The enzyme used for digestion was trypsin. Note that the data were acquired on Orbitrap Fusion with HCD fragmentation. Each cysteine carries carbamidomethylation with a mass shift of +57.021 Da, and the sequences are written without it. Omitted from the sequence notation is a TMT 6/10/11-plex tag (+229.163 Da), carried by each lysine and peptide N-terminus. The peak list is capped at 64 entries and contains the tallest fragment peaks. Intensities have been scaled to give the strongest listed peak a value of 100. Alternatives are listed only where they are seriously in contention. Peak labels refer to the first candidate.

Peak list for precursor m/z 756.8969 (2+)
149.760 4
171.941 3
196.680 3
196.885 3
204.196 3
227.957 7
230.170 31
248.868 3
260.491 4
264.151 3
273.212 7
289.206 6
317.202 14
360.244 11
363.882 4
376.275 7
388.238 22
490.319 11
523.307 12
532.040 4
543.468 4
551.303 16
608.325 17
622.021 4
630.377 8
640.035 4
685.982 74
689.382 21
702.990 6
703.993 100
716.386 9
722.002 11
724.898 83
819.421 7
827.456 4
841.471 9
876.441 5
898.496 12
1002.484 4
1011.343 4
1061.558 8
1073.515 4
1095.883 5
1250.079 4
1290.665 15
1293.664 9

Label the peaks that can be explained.
230.170 cleaved tag, 289.206 a(1), 317.202 b(1), 360.244 a(2), 376.275 y(1), 388.238 b(2), 490.319 y(2), 523.307 a(3), 551.303 b(3), 608.325 b(4), 630.377 y(4)-CH4SO, 724.898 prec-CH4SO++, 819.421 b(6), 841.471 y(6)-CH4SO, 876.441 b(7), 898.496 y(7)-CH4SO, 1061.558 y(8)-CH4SO, 1073.515 b(9)-CH4SO

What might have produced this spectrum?
1) SAYGPNGM[Oxidation]NK - very strong